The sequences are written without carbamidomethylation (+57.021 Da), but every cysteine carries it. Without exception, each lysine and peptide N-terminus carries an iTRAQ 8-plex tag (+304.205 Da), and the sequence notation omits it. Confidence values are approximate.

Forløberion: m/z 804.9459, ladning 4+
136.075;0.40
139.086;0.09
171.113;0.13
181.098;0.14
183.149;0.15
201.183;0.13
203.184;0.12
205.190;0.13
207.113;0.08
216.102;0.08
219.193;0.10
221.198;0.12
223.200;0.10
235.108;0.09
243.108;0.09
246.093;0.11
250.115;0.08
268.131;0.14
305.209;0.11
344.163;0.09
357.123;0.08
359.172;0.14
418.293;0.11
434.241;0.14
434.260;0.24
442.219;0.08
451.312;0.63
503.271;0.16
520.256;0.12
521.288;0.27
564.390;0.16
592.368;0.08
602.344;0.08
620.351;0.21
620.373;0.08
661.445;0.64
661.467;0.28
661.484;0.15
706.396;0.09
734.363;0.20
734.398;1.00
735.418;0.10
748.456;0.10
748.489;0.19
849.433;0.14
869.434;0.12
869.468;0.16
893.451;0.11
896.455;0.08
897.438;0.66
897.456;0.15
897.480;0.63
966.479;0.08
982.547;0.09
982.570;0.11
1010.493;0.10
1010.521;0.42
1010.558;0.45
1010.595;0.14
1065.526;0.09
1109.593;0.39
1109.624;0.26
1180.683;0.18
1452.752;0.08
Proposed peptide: ESVNYLVSQQNMLLLPTSFSPLK [0.99]
Calculated monoisotopic mass: 3215.7725 Da | Share of listed intensity explained: 49% | Taxon: Felis catus | Measured neutral mass: 3215.754 Da | Order not fixed by the main ion series: S8-Q10, N11-L15, P16-T17, S18-F19, P21-L22
Annotated peaks:
mz,ion
136.08,Y immonium
207.11,internal-SF-CO
235.11,internal-SF
243.11,internal-QN
305.21,tag ion
359.17,internal-NML
434.26,b1
451.31,y1
503.27,b2-H2O
521.29,b2
592.37,a3
602.34,b3-H2O
620.35,b3
661.45,y3
706.40,a4
734.40,b4
748.49,y4
869.47,a5
897.46,b5
982.55,a6
982.57,y6
1010.56,b6
1109.62,b7
1180.68,y8
1452.75,b10

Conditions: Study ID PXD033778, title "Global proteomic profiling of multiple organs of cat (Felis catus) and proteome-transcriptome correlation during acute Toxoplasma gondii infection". Species sampled: Felis catus. The sample: time: 7 days post-infection. Enzymatic digestion was performed using trypsin. Spectra from TripleTOF 5600.